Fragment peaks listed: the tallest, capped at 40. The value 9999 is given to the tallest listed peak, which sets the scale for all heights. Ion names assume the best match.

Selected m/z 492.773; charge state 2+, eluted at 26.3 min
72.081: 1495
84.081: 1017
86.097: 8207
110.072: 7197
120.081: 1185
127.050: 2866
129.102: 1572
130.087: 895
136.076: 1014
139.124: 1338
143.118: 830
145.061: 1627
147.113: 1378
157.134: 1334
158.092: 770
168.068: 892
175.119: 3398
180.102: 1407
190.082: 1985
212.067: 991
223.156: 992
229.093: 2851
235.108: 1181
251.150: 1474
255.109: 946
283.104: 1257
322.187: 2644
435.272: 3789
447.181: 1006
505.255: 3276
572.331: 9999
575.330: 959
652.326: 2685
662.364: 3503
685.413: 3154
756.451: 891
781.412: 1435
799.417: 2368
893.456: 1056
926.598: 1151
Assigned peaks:
175.119	y_1 +R
322.187	y_2 +F
435.272	y_3 +I
572.331	y_4 +H
685.413	y_5 +I
756.451	y_6 +A
229.093	b_2 +(+57.02)-NG
158.092	y_1-NH3
212.067	b_2-NH3
283.104	b_3-NH3
223.156	internal-IH-CO
251.150	internal-IH
86.097	Imm-L/I
110.072	Imm-H
120.081	Imm-F
Proposed peptides:
  (+57.02)-NGAIHIFR: 60%
  other: 40%

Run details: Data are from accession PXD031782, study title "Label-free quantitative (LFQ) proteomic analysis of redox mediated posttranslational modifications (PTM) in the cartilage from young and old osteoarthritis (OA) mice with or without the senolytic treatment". The sample was sourced from Mus musculus. Recorded for this sample: strain: C57BL/6; material: knee joint cartilage; health: osteoarthritis (anterior cruciate ligament transection). Proteins were subjected to digestion with trypsin. Data were collected on Q Exactive HF.